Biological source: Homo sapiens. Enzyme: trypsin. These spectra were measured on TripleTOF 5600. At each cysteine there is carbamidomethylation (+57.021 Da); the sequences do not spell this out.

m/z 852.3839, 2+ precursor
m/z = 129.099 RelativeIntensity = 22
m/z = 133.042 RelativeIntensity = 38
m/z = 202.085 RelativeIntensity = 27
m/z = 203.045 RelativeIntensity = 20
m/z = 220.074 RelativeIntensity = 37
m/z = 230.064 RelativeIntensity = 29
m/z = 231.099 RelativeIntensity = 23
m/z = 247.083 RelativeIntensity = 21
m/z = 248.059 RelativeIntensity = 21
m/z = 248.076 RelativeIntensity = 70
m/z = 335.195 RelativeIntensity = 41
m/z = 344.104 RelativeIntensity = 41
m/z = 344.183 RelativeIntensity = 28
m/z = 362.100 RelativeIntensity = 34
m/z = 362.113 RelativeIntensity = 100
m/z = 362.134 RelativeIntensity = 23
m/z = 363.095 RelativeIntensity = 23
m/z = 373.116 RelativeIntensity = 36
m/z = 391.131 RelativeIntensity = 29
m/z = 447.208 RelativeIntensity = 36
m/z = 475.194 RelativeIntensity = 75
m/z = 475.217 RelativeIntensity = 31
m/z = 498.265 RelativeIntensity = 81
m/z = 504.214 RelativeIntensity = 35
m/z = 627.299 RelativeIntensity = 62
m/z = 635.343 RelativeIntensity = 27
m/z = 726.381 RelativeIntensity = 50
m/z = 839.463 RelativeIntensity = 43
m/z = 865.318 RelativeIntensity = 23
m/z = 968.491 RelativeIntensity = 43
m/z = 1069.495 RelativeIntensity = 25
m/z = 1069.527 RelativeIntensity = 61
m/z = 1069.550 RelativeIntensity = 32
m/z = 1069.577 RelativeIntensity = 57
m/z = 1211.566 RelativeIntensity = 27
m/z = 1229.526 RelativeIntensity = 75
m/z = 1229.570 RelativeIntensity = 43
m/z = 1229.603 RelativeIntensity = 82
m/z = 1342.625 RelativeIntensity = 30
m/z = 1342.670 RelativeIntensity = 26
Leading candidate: CSNLCTEIVEYTSK
Match confidence: 0.99
Modifications: only the fixed ones | Calculated mass: 1702.7542 Da | Intensity explained: 58% | Backbone bonds with an ion: 9 of 13 | Protein: Ribonucleoside-diphosphate reductase large subunit (RRM1, P23921) | Observed mass: 1702.753 Da
Peak labels: 362.113 -> b(3), 498.265 -> y(4), 475.194 -> b(4), 627.299 -> y(5), 726.381 -> y(6), 968.491 -> y(8), 839.463 -> y(7), 1229.570 -> y(10), 335.195 -> y(3), 344.104 -> b(3)-H2O, 133.042 -> a(1), 220.074 -> a(2), 447.208 -> a(4), 504.214 -> int. LCTE, 1069.550 -> y(9), 391.131 -> int. CTE, 344.183 -> int. TEI, 1211.566 -> y(10)-H2O, 202.085 -> int. SN, 1342.670 -> y(11), 865.318 -> b(7), 231.099 -> int. TE